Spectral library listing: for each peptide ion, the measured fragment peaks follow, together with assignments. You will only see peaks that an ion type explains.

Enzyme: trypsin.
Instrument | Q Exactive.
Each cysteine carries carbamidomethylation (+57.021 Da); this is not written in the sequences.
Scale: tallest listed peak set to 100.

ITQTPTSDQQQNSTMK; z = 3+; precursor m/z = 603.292
104.054|18 [imm. M]
129.103|93 [y1-H2O]
130.087|65 [y1-NH3]
147.113|100 [y1]
171.113|42 [int(TP-CO)]
181.098|19 [y3-H2O 2+]
187.145|73 [a2]
197.130|23 [b2-H2O]
199.109|35 [int(TP)]
202.120|18 [int(TQ-CO)]
203.067|15 [int(SD)]
212.104|43 [int(TQ-H2O)]
215.140|42 [b2]
230.114|74 [int(TQ)]
244.093|15 [int(DQ)]
257.125|12 [int(QQ)]
278.154|50 [y2]
313.115|11 [int(SDQ-H2O)]
325.189|40 [b3-H2O]
331.126|12 [int(SDQ)]
331.162|30 [int(TQT)]
343.199|12 [b3]
379.202|41 [y3]
401.168|42 [int(PTSD)]
444.245|34 [b4]
466.237|35 [y4]
580.278|70 [y5]
691.311|54 [y6-NH3]
708.332|44 [y6]
819.372|40 [y7-NH3]
836.392|26 [y7]
947.426|31 [y8-NH3]
Confidence: almost certain

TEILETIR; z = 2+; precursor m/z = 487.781
102.056|4 [imm. E]
158.092|13 [y1-NH3]
175.119|23 [y1]
199.181|84 [int(IL-CO)]
203.103|71 [a2]
213.087|6 [b2-H2O]
215.138|10 [int(TI)]
227.176|13 [int(IL)]
231.098|87 [b2]
271.176|8 [y2-NH3]
326.173|4 [b3-H2O]
372.225|5 [y3-NH3]
389.248|22 [y3]
500.281|5 [y4-H2O]
518.294|42 [y4]
631.378|73 [y5]
744.463|100 [y6]
873.498|12 [y7]
Confidence: almost certain